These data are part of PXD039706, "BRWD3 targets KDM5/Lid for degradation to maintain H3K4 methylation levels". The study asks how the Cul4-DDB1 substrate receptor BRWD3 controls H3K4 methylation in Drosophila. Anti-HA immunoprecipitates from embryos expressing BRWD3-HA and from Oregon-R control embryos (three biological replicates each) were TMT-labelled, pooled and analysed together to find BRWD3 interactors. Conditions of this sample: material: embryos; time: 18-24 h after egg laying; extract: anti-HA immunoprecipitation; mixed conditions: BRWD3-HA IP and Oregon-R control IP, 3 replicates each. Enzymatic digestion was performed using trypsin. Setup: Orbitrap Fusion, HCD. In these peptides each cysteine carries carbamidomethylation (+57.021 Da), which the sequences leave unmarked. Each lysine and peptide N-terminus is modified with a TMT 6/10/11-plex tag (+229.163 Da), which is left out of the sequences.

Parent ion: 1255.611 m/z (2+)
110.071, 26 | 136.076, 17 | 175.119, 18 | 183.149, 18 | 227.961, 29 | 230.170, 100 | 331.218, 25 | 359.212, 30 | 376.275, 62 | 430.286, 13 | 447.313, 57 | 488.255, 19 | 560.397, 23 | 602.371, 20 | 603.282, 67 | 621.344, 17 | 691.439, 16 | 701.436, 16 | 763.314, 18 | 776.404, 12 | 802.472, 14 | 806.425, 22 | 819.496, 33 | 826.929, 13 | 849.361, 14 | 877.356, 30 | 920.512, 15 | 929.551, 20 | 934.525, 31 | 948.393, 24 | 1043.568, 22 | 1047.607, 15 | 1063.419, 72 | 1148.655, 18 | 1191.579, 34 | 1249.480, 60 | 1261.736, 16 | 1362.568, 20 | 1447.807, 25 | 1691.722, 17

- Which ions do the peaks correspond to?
  230.17 → intact tag
1063.42 → b7
603.28 → b3
376.28 → y1
1249.48 → b9
447.31 → y2
819.50 → y5
934.53 → y6
877.36 → b5
359.21 → b1
1447.81 → y11
331.22 → a1
948.39 → b6
560.40 → y3
1362.57 → b10
488.26 → b2
763.31 → b4
1148.66 → y8
1691.72 → b13
691.44 → y4
1261.74 → y9
1047.61 → y7
802.47 → y5-NH3
849.36 → a5
430.29 → y2-NH3

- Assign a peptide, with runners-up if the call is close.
  EEDCNADADLTIDQMLAK [99%]

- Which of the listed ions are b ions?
  b1, b2, b3, b4, b5, b6, b7, b9, b10 and b13.

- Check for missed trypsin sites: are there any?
  The peptide contains none.

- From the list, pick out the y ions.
  y1, y2, y3, y4, y5, y6, y7, y8, y9 and y11.